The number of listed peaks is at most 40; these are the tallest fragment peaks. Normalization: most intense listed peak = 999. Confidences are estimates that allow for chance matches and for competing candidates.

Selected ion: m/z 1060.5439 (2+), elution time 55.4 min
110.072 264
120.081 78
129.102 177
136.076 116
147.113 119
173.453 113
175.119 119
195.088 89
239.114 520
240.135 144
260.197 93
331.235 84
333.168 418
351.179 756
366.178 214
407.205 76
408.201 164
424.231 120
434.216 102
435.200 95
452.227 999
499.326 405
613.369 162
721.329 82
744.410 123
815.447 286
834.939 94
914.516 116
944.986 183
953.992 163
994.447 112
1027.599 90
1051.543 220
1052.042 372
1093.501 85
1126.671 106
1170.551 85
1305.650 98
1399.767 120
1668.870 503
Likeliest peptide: NVHTPGDSADVLVAMNPAALK
Conf.: 0.99
Modified residues: none
Formula: C91H150N26O30S
Theoretical neutral mass: 2119.0732 Da
Error: +0.0 ppm
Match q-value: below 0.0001
Neutral mass: 2119.073 Da
Assigned peaks: 110.072 -> imm. H; 129.102 -> y1-H2O; 147.113 -> y1; 239.114 -> int HT; 240.135 -> int PAA; 260.197 -> y2; 331.235 -> y3; 333.168 -> b3-H2O; 351.179 -> b3; 424.231 -> a4; 434.216 -> b4-H2O; 435.200 -> b4-NH3; 452.227 -> b4; 499.326 -> y5; 613.369 -> y6; 721.329 -> b7; 744.410 -> y7; 815.447 -> y8; 834.939 -> y17 2+; 914.516 -> y9; 944.986 -> y19-H2O 2+; 953.992 -> y19 2+; 1027.599 -> y10; 1051.543 -> parent-H2O 2+; 1052.042 -> parent-NH3 2+; 1093.501 -> b11; 1126.671 -> y11; 1305.650 -> b13; 1399.767 -> y14; 1668.870 -> y17

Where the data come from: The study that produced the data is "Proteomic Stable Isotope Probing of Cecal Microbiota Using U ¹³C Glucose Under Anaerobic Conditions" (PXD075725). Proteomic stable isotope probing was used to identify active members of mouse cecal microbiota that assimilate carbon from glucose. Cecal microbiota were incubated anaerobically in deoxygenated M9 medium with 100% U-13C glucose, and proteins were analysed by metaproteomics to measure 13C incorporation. Proteins were cut into peptides with trypsin. Instrument and fragmentation method: Orbitrap Fusion Lumos, HCD.